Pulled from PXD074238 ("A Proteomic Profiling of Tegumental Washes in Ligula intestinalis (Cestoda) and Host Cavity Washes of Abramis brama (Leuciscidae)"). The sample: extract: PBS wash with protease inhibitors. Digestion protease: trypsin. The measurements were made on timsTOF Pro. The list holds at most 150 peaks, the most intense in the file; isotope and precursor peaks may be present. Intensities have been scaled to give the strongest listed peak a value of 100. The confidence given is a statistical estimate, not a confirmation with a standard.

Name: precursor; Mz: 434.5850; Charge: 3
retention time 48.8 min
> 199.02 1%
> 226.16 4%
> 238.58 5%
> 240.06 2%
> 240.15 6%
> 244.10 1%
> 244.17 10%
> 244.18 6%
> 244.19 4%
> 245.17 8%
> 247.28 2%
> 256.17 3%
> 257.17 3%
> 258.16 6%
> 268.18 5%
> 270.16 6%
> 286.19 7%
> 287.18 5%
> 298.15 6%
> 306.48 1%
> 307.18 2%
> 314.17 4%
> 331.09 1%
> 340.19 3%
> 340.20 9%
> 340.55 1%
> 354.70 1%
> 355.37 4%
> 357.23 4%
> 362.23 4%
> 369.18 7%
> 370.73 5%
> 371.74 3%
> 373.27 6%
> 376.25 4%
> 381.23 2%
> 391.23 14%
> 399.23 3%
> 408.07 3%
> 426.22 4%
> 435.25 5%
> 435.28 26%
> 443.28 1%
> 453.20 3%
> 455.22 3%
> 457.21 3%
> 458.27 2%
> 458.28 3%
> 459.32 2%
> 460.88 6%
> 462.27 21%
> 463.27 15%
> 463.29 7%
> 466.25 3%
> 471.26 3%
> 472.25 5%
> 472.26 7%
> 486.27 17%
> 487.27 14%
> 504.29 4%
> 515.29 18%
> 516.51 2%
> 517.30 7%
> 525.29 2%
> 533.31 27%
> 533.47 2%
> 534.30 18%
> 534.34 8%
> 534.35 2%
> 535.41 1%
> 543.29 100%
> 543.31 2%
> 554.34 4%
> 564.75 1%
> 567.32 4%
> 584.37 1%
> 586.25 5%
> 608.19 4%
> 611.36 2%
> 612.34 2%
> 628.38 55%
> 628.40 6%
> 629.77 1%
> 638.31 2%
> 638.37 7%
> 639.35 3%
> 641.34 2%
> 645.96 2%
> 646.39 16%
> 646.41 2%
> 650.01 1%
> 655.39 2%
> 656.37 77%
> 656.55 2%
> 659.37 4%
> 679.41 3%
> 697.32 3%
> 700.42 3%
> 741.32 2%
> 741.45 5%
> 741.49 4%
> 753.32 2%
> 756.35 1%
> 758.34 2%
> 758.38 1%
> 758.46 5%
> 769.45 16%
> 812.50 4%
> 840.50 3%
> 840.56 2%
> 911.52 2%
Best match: TRVEGLLAAFPK
Confidence: very likely, 90%
Alternatives: none
Mods: none
Formula: C60H100N16O16
Precursor error: -13.2 ppm
Measured neutral mass: 1300.733 Da
Order not shown by the fragments: T1-R2, P11-K12
Peaks accounted for: 240.15 [b2-H2O] | 244.17 [y2] | 256.17 [internal-LAA] | 258.16 [b2] | 340.20 [b3-NH3] | 357.23 [b3] | 391.23 [y3] | 399.23 [internal-VEGL] | 458.27 [a4] | 462.27 [y4] | 486.27 [b4] | 525.29 [b5-H2O] | 533.31 [y5] | 543.29 [b5] | 628.38 [a6] | 638.37 [b6-H2O] | 639.35 [b6-NH3] | 646.39 [y6] | 656.37 [b6] | 769.45 [b7] | 812.50 [a8] | 840.50 [b8] | 911.52 [b9]